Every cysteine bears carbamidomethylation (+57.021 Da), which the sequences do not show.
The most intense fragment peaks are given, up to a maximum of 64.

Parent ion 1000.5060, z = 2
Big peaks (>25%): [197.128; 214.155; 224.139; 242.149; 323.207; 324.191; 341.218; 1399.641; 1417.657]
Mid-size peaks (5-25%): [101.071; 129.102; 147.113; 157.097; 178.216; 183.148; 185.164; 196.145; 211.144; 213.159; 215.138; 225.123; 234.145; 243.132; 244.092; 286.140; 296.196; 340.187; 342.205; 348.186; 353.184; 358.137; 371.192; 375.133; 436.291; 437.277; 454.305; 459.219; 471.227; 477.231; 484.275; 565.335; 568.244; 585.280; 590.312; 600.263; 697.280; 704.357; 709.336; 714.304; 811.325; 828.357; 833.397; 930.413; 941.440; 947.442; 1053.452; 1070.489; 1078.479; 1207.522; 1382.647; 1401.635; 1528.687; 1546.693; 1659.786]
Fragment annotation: 147.113 = y_1 +K | 234.145 = y_2 +S | 348.186 = y_3 +N | 477.231 = y_4 +E | 590.312 = y_5 +L | 704.357 = y_6 +N | 833.397 = y_7 +E | 947.442 = y_8 +N | 1078.479 = y_9 +M | 1207.522 = y_10 +E | 1417.657 = y_12 +PL | 709.336 = y_12²⁺ | 1546.693 = y_13 +E | 1659.786 = y_14 +L | 242.149 = b_2 +QL | 341.218 = b_3 +V | 454.305 = b_4 +L | 129.102 = y_1-H2O | 459.219 = y_4-H2O | 930.413 = y_8-NH3 | 1399.641 = y_12-H2O | 1528.687 = y_13-H2O | 224.139 = b_2-H2O | 225.123 = b_2-NH3 | 323.207 = b_3-H2O | 324.191 = b_3-NH3 | 436.291 = b_4-H2O | 437.277 = b_4-NH3 | 565.335 = b_5-H2O | 101.071 = a_1 | 214.155 = a_2 | 183.148 = internal PL-CO | 185.164 = internal LV-CO | 211.144 = internal PL | 213.159 = internal LV | 215.138 = internal LE-CO | 243.132 = internal LE | 244.092 = internal NE | 340.187 = internal LEP | 358.137 = internal NEN | 375.133 = internal EMN | 471.227 = internal PLEM
Proposed sequence: QLVLEPLEMNENLENSK - almost certain, 99%
Modified residues: none
Calculated monoisotopic mass: 1998.9932 Da
Error: +2.1 ppm
Share of listed intensity explained: 79%
Bond coverage: 14 of 16
Order not fixed by the main ion series: Q1-L2, P6-L7

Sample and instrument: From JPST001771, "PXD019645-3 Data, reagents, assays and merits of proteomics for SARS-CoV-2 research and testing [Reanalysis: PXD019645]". The proteins underwent trypsin digestion. The peptides were measured on Orbitrap Fusion Lumos.